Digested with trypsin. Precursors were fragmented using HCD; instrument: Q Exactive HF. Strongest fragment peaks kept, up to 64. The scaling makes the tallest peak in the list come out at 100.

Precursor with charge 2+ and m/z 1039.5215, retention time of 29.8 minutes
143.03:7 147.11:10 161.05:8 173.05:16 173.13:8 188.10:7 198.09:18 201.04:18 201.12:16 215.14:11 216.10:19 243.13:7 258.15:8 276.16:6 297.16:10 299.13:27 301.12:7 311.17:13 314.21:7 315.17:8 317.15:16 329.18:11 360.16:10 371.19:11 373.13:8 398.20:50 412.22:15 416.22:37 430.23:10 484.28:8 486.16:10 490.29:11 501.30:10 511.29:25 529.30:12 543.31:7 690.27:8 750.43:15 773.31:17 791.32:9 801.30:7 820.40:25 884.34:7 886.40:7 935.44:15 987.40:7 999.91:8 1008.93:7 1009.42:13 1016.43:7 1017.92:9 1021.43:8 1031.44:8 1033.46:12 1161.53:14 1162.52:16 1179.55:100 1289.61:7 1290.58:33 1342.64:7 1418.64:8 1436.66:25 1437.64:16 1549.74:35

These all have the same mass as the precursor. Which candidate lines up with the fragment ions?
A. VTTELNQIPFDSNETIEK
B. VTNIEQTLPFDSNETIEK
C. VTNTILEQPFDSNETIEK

Answer: C

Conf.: high, 99%
Fragment matches: y1 (147.11), y2 (276.16), y4 (490.29), y7 (820.40), y8 (935.44), y10 (1179.55), y12 (1436.66), y13 (1549.74), b2 (201.12), b3 (315.17), b4 (416.22), b5 (529.30), y2-H2O (258.15), y10-H2O (1161.53), y10-NH3 (1162.52), y11-H2O (1289.61), y11-NH3 (1290.58), y12-H2O (1418.64), b3-H2O (297.16), b4-H2O (398.20), b5-H2O (511.29), a2 (173.13), a5 (501.30), TN-CO internal (188.10), TN-H2O internal (198.09), TI internal (215.14), TN internal (216.10), LE internal (243.13), TNT-H2O internal (299.13), NTI-H2O internal (311.17), TNT internal (317.15), NTI internal (329.18), PFD internal (360.16), LEQ internal (371.19), TNTI internal (430.23), ILEQ internal (484.28), PFDSNE internal (690.27)